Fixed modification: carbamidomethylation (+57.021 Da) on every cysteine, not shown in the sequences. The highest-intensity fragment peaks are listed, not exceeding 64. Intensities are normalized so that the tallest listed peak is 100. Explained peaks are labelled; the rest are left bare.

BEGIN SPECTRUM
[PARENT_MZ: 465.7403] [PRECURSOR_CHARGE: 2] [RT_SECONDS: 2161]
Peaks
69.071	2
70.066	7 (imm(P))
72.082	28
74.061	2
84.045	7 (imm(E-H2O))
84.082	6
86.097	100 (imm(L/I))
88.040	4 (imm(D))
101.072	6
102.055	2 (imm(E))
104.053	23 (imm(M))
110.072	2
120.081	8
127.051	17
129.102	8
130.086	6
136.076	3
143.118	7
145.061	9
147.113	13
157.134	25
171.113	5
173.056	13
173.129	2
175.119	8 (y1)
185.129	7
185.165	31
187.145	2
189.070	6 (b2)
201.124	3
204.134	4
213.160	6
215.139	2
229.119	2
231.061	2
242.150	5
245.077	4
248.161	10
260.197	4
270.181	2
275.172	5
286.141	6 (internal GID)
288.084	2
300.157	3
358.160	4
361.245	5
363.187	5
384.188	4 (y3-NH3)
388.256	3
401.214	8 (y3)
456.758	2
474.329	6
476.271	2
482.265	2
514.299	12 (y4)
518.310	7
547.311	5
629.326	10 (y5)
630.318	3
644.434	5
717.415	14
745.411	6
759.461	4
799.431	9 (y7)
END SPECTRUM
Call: MGIDLPER
Probability: 0.90
Not ruled out: n/a
Monoisotopic mass: 929.4641 Da
Explained intensity: 39%
Bond coverage: 6 of 7
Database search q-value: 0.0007
Neutral mass: 929.466 Da
Cleavage: one end was not made by the enzyme

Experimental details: Proteins were subjected to digestion with trypsin. Fragmentation technique: HCD.